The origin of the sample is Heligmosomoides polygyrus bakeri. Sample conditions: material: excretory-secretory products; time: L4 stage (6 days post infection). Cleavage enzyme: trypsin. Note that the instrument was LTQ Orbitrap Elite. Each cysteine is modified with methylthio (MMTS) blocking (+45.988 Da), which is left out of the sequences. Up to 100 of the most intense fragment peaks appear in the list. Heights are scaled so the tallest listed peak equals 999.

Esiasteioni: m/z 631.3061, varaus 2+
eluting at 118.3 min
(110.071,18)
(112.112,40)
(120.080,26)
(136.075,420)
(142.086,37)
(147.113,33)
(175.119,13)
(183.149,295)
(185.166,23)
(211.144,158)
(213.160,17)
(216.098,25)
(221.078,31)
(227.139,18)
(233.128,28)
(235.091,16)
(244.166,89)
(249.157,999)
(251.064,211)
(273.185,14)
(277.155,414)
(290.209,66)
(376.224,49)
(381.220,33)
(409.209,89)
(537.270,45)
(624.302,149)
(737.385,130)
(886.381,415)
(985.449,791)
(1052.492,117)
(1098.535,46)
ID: YIVCLSQFDK [90%]
PTMs: only the fixed ones
Formula: C57H88N12O16S2
Precursor mass error: +7.4 ppm
Bond coverage: 8 of 9
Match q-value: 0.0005
Order taken from the database: F8-D9
Peaks accounted for:
- 120.08: Imm-F
- 136.08: Imm-Y
- 147.11: y(1)
- 185.17: int(IV-CO)
- 213.16: int(IV)
- 216.10: int(SQ)
- 249.16: a(2)
- 277.16: b(2)
- 376.22: b(3)
- 409.21: y(3)
- 537.27: y(4)
- 624.30: y(5)
- 737.39: y(6)
- 886.38: y(7)
- 985.45: y(8)
- 1098.54: y(9)